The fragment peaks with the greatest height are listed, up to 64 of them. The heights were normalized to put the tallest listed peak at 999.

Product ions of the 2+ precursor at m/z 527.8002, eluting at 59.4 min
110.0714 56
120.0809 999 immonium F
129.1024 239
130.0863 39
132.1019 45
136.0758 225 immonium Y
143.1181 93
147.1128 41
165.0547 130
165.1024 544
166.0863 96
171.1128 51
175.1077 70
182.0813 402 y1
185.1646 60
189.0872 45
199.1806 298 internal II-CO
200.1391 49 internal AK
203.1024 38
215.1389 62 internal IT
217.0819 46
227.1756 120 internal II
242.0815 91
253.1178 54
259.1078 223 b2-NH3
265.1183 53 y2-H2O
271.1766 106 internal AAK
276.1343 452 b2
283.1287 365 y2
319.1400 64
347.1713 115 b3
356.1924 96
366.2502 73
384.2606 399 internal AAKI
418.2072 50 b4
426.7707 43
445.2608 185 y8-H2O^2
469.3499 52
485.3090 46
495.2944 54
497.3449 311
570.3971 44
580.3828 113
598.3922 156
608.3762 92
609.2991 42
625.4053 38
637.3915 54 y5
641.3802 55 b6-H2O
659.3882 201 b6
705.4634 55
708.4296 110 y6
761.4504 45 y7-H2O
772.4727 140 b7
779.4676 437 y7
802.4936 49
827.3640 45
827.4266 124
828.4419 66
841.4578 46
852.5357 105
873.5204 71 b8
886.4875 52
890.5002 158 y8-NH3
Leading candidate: FQAAKIITY [almost certain, 99%]
Formula: C51H79N11O13
Theoretical neutral mass: 1053.5859 Da
Intensity explained: 61%
Bond coverage: 6 of 8
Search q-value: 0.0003
Protein: Atrial natriuretic peptide receptor 1 (NPR1, P16066)
Location: 306-314
Organism: Homo sapiens
Precursor neutral mass: 1053.586 Da
Order taken from the database: F1-Q2, K5-I6

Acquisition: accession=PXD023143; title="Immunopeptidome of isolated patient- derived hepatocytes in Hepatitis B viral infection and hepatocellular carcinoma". The sample material stems from Homo sapiens. Sample conditions: extract: HLA-I bound peptides (immunoprecipitation). Digestion protocol: none (no protease). Data were collected with HCD fragmentation on Orbitrap Fusion Lumos.